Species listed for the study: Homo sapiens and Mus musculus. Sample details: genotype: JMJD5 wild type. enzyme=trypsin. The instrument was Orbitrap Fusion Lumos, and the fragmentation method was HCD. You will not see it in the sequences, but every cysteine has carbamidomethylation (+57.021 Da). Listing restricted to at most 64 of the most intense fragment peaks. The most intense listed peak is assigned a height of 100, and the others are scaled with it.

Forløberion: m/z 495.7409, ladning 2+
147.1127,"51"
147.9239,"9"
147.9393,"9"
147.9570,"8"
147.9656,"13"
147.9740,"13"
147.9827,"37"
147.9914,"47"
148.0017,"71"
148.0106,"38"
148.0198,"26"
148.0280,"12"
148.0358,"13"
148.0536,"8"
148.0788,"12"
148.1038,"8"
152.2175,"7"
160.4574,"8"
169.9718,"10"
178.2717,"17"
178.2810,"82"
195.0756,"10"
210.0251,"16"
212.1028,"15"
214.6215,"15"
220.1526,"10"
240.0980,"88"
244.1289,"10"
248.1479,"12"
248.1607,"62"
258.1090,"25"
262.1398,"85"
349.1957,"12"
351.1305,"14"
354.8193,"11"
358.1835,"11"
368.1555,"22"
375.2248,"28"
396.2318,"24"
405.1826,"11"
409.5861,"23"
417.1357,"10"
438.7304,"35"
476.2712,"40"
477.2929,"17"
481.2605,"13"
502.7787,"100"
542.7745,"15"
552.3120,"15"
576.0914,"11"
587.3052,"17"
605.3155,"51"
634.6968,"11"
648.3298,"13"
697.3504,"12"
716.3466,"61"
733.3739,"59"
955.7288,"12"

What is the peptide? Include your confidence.
EQQETIDK, 99%

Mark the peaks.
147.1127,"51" y1
147.9239,"9" ?
147.9393,"9" ?
147.9570,"8" ?
147.9656,"13" ?
147.9740,"13" ?
147.9827,"37" ?
147.9914,"47" ?
148.0017,"71" ?
148.0106,"38" ?
148.0198,"26" ?
148.0280,"12" ?
148.0358,"13" ?
148.0536,"8" ?
148.0788,"12" ?
148.1038,"8" ?
152.2175,"7" ?
160.4574,"8" ?
169.9718,"10" ?
178.2717,"17" ?
178.2810,"82" ?
195.0756,"10" ?
210.0251,"16" ?
212.1028,"15" ?
214.6215,"15" ?
220.1526,"10" ?
240.0980,"88" b2-H2O
244.1289,"10" y2-H2O
248.1479,"12" ?
248.1607,"62" ?
258.1090,"25" b2
262.1398,"85" y2
349.1957,"12" ?
351.1305,"14" ?
354.8193,"11" ?
358.1835,"11" y6-H2O++
368.1555,"22" b3-H2O
375.2248,"28" y3
396.2318,"24" ?
405.1826,"11" ?
409.5861,"23" ?
417.1357,"10" ?
438.7304,"35" ?
476.2712,"40" y4
477.2929,"17" ?
481.2605,"13" ?
502.7787,"100" ?
542.7745,"15" ?
552.3120,"15" ?
576.0914,"11" ?
587.3052,"17" y5-H2O
605.3155,"51" y5
634.6968,"11" ?
648.3298,"13" ?
697.3504,"12" ?
716.3466,"61" y6-NH3
733.3739,"59" y6
955.7288,"12" ?